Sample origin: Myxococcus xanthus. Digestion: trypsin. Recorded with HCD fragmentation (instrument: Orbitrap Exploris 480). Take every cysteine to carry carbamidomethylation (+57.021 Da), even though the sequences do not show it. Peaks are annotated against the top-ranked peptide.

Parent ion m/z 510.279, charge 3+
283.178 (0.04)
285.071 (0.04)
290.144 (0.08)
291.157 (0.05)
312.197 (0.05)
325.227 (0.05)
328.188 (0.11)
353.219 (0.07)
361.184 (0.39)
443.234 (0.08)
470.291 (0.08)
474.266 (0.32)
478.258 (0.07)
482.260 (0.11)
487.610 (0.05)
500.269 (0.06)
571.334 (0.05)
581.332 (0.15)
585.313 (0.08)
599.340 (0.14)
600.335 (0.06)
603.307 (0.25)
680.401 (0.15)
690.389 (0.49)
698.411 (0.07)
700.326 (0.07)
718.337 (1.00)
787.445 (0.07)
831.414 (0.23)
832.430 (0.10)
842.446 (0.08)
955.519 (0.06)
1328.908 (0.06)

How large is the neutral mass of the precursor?
It is 1527.815 Da, since (m/z − 1.00728) × 3 gives that value.

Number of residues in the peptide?
The peptide has 14 residues.

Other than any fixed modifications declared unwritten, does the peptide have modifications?
No modification to report.

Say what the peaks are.
290.144 is y2 +DR, 361.184 is y3 +A, 474.266 is y4 +I, 603.307 is y5 +E, 718.337 is y6 +D, 831.414 is y7 +I, 470.291 is b5, 599.340 is b6 +E, 698.411 is b7 +V, 700.326 is y6-H2O, 353.219 is b4-H2O, 581.332 is b6-H2O, 680.401 is b7-H2O, 328.188 is VVE internal

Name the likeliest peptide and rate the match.
IGTVVEVIDEIADR (0.99)

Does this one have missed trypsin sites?
The peptide contains none.